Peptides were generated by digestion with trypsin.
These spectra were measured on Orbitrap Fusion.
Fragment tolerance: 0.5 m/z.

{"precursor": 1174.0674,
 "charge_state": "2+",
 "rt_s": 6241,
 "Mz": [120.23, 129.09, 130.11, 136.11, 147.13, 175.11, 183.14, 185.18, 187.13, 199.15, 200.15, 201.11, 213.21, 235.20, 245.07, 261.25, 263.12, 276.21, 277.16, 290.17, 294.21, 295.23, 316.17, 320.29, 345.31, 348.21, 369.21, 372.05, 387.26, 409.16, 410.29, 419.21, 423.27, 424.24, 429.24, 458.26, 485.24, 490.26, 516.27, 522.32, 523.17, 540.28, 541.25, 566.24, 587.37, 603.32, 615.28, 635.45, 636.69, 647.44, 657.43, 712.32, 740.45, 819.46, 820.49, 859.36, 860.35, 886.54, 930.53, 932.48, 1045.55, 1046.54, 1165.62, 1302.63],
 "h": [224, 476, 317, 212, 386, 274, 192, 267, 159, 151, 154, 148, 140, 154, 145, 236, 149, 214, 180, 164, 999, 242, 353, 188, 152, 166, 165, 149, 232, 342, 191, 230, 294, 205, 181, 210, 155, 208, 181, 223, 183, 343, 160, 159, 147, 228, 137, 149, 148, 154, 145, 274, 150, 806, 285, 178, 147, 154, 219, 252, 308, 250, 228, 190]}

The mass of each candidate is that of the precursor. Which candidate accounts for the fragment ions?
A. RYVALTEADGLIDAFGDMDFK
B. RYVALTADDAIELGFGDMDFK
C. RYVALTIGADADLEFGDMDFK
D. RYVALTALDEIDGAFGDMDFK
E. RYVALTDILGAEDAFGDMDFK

Option E. b and y ions matched to peaks: 14 for A, 11 for B, 11 for C, 11 for D and 16 for E.

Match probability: 99%
Peaks accounted for:
imm. F: 120.23
a1: 129.09
imm. Y: 136.11
y1: 147.13
y2-H2O: 276.21
y2: 294.21
b2: 320.29
y3: 409.16
b3: 419.21
b4: 490.26
y4-H2O: 522.32
y4: 540.28
y4 M+1: 541.25
b5: 603.32
y6: 712.32
b7: 819.46
b7 M+1: 820.49
y7: 859.36
y8: 930.53
b8: 932.48
y9 or b9: 1045.55
y12 or b12: 1302.63